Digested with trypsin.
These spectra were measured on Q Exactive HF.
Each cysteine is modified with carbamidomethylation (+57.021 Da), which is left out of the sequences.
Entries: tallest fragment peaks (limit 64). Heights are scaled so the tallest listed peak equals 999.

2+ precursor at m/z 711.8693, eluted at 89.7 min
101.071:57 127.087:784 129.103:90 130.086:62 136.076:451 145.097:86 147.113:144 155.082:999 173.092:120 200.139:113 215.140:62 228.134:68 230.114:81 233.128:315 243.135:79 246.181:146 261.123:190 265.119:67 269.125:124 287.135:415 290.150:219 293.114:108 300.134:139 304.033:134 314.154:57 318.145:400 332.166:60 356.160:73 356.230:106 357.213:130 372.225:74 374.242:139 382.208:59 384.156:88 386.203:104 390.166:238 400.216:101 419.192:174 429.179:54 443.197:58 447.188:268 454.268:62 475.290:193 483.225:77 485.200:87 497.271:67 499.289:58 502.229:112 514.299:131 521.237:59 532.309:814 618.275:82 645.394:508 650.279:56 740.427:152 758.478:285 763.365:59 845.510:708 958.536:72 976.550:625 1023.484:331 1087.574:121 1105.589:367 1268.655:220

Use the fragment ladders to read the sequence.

Converting the precursor at m/z 711.8693 (2+) to neutral mass gives 1421.724 Da.

The y-ion series, read from the C-terminus, with a start of 19.018 (water plus a proton):
y1 147.113: +128.095 = K
y2 246.181: +99.068 = V
y3 374.242: +128.061 = Q
y4 475.290: +101.048 = T
y5 532.309: +57.019 = G
y6 645.394: +113.085 = L/I
y7 758.478: +113.084 = L/I
y8 845.510: +87.032 = S
y9 976.550: +131.040 = M
y10 1105.589: +129.039 = E
y11 1268.655: +163.066 = Y
Interval from the last y ion to the full peptide (MH+): 154.08 = a gap that could be G + P

b series, N-terminal end first, starting from the mass of a proton (1.007):
b2 155.082: +154.075 = a gap that could be G + P
b3 318.145: +163.063 = Y
b4 447.188: +129.043 = E

So far the sequence reads <gap 154.075>YEMSLLGTQVK, with masses in place of the unread parts. Read L as L or I.

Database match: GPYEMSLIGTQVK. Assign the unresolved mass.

The gap of 154.075 is GP, calculated 154.074.
The whole peptide comes to 1421.722 Da, against 1421.724 measured.

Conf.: firm, 99%
Peaks accounted for: 101.07 [imm Q] | 127.09 [a2] | 129.10 [y1-H2O] | 130.09 [y1-NH3] | 136.08 [imm Y] | 147.11 [y1] | 155.08 [b2] | 200.14 [int QV-CO] | 228.13 [int QV] | 230.11 [int TQ] | 233.13 [int PY-CO] | 246.18 [y2] | 261.12 [int PY] | 265.12 [int YE-CO] | 269.13 [int GTQ-H2O] | 287.14 [int GTQ] | 290.15 [a3] | 293.11 [int YE] | 300.13 [b3-H2O] | 314.15 [int MSL-H2O] | 318.15 [b3] | 332.17 [int MSL] | 356.23 [y3-H2O] | 357.21 [y3-NH3] | 374.24 [y3] | 386.20 [int GTQV] | 390.17 [int PYE] | 400.22 [int IGTQ] | 419.19 [a4] | 429.18 [b4-H2O] | 447.19 [b4] | 475.29 [y4] | 514.30 [y5-H2O] | 532.31 [y5] | 645.39 [y6] | 758.48 [y7] | 845.51 [y8] | 958.54 [y9-H2O] | 976.55 [y9] | 1087.57 [y10-H2O] | 1105.59 [y10] | 1268.66 [y11]